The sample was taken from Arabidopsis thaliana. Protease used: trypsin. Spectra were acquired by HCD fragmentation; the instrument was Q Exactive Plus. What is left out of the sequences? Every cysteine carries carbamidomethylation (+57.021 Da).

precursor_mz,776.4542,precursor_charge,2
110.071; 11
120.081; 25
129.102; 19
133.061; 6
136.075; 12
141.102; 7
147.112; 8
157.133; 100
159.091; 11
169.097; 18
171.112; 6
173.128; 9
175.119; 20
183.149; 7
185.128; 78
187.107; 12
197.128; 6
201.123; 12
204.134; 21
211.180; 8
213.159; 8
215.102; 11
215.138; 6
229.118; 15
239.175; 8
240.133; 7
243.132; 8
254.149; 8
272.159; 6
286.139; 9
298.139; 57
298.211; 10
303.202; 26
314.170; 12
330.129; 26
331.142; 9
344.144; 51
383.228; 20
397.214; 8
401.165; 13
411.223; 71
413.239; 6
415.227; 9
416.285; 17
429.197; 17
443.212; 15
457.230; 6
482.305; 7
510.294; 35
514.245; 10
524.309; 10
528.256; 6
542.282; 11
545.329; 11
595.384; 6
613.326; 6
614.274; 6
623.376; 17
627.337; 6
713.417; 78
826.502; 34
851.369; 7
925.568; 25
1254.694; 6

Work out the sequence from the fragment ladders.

The 2+ precursor at m/z 776.4542 corresponds to a neutral mass of 1550.894 Da.

y series, read from the C-terminus, beginning at water plus a proton (19.018):
y1 147.112: +128.094 = K
y2 204.134: +57.022 = G
y3 303.202: +99.068 = V
y4 416.285: +113.083 = L/I
y5 545.329: +129.044 = E
y7 713.417: +168.088 = perhaps A + P (order unknown)
y8 826.502: +113.085 = L/I
y9 925.568: +99.066 = V
y ion 1254.694: +329.126 = residues not identified by this step
Between the last y ion and the whole peptide (MH+): 297.21 = residues not identified by this step

b ladder (N-terminus first), start = proton (1.007):
b2 185.128: +184.121 = perhaps A + L/I (order unknown)
b3 298.211: +113.083 = L/I
b4 413.239: +115.028 = D
b6 627.337: +214.098 = perhaps D + V (order unknown)

From these steps alone: [gap 184.121]LD[gap 214.098]VL[gap 168.088]ELVGK. Mass does not tell L from I, so L stands for either.

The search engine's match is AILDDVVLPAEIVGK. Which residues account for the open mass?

184.121: AI, 184.121 by calculation
214.098: DV, 214.095 by calculation
168.088: PA, 168.090 by calculation
Whole peptide: calculated 1550.892 Da, measured 1550.894.

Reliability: very strong, 99%
Peaks accounted for:
- 157.13: a2
- 185.13: b2
- 713.42: y7
- 411.22: internal LPAE
- 298.14: internal PAE
- 344.14: internal LDD
- 510.29: internal PAEIV
- 826.50: y8
- 303.20: y3
- 330.13: internal DDV
- 925.57: y9
- 204.13: y2
- 129.10: y1-H2O
- 429.20: internal DDVV
- 416.29: y4
- 443.21: internal LDDV
- 314.17: internal DVV
- 187.11: y2-NH3
- 545.33: y5
- 298.21: b3
- 147.11: y1
- 413.24: b4
- 627.34: b6
- 457.23: internal ILDD
- 1254.69: y12